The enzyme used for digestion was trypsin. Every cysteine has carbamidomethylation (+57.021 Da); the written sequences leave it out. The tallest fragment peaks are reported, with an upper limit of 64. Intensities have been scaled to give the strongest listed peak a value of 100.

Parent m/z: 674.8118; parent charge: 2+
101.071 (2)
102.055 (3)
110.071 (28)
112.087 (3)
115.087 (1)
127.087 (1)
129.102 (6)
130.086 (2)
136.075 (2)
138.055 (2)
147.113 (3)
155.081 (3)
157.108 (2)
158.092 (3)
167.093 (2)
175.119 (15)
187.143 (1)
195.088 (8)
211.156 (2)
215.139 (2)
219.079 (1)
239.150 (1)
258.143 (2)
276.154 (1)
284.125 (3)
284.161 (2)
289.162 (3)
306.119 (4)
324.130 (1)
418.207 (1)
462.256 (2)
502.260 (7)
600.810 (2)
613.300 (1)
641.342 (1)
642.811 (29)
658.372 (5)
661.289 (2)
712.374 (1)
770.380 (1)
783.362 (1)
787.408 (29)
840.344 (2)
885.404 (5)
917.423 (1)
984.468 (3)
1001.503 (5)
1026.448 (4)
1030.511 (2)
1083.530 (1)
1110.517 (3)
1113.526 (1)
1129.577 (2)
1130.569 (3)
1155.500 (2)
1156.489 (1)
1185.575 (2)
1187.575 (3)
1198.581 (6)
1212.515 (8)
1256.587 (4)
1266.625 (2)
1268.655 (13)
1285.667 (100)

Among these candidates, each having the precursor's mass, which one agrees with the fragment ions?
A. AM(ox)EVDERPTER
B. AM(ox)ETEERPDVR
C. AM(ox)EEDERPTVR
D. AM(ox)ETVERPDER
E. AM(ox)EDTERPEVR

AM(ox)EVDERPTER, candidate A. Count of matched b and y ions: 6 for A, 3 for B, 3 for C, 3 for D and 3 for E.

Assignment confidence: confident, 99%
Marked peaks:
m/z 175.119: y1
m/z 502.260: y4
m/z 658.372: y5
m/z 787.408: y6
m/z 1001.503: y8
m/z 219.079: b2
m/z 157.108: y1-18
m/z 158.092: y1-17
m/z 641.342: y5-17
m/z 770.380: y6-17
m/z 885.404: y7-17
m/z 984.468: y8-17
m/z 1113.526: y9-17
m/z 155.081: b2-64
m/z 284.125: b3-64
m/z 783.362: b7-64
m/z 1156.489: b10-18
m/z 642.811: prec-64^2
m/z 102.055: immonium E
m/z 112.087: immonium R-17